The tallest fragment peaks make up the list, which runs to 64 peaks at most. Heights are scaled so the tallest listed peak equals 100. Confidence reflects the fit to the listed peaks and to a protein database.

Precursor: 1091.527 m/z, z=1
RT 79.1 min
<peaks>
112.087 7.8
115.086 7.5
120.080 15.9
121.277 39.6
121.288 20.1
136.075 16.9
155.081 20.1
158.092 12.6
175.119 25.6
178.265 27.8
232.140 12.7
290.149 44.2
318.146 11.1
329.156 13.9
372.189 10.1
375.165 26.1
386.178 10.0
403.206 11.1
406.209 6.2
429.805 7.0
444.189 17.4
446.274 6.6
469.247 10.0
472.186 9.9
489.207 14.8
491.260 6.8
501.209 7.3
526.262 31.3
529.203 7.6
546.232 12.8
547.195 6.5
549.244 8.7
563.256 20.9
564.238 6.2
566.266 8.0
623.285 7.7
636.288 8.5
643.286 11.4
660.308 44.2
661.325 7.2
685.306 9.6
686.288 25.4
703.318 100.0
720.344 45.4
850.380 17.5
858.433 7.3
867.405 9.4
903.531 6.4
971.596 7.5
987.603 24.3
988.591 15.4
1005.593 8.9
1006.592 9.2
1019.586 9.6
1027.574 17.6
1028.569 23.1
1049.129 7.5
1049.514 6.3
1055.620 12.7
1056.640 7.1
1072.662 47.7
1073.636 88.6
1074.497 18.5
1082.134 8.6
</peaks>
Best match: [-17.0265]-QLFPGYGNGR [0.99]
PTMs: cyclisation to pyroglutamate on the N-terminus
Explained intensity: 37%
Bond coverage: 7 of 9
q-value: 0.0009
Taxon: Homo sapiens
Observed mass: 1090.520 Da
Peak annotations:
ion	m/z
y7-NH3	703.318
y7	720.344
b5	526.262
int. PGYG	375.165
y1	175.119
precursor-NH3	1074.497
y8-NH3	850.380
Y immonium	136.075
F immonium	120.080
int. PGYGN	489.207
int. PGYGNG	546.232
y2	232.140
y4	403.206
int. PGY	318.146
b3	372.189
b4	469.247
y8	867.405
y5-NH3	549.244
y5	566.266
R-NH3 immonium	112.087
y6	623.285

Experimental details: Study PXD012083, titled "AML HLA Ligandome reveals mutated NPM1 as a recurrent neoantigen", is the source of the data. The biological source of the sample is Homo sapiens. The study profiles HLA class I and class II (HLA-DR) ligandomes of primary acute myeloid leukemia tumor samples and two AML cell lines to look for endogenous neoantigens from recurrent shared mutations such as NPM1. Thirteen patient PBMC samples were each measured three times with complementary acquisition methods on an Orbitrap Elite, and the cell lines were measured on a Fusion Lumos. The peptides went into the measurement without being digested by a protease. Dissociation method: HCD.